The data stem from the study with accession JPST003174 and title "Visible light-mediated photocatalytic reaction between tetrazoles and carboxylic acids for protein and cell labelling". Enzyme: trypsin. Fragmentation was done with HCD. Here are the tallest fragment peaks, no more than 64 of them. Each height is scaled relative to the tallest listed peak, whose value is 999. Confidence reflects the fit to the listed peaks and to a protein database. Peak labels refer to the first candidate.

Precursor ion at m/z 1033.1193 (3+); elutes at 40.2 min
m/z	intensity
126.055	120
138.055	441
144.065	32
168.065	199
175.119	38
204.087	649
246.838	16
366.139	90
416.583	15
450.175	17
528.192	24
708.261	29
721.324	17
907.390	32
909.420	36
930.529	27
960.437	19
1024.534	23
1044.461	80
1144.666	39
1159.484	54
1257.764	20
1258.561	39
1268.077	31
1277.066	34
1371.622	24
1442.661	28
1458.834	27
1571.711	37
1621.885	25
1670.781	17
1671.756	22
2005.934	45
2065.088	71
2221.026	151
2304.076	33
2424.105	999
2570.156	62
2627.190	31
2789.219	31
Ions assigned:
ion	m/z
y1	175.12
y3	450.18
y5	708.26
y7	907.39
y8	1044.46
y9	1159.48
y10	1258.56
y11	1371.62
y12	1442.66
y13	1571.71
y14	1670.78
y15^2	909.42
y17	2005.93
HexNAc fragment oxonium	138.06
HexNAc fragment oxonium	144.07
HexNAc-2H2O oxonium	168.07
HexNAc oxonium	204.09
HexHexNAc oxonium	366.14
Hex2HexNAc oxonium	528.19
Y0	2221.03
Y1	2424.11
Y1+Fuc	2570.16
Y2	2627.19
Y3	2789.22
First choice: TN[Glycan:HexNAc2Hex2Fuc1]STFVEALVDHAKEEC[Carbamidomethyl]DR [90%]
Modified residues: an N-glycan of composition HexNAc2Hex2Fuc1 on N2 and carbamidomethylation on C17
Calculated monoisotopic mass: 3096.3340 Da
Error: +0.7 ppm
Matched intensity: 86%
Backbone bonds with an ion: 13 of 18
Protein: Prosaposin (PSAP, P26779)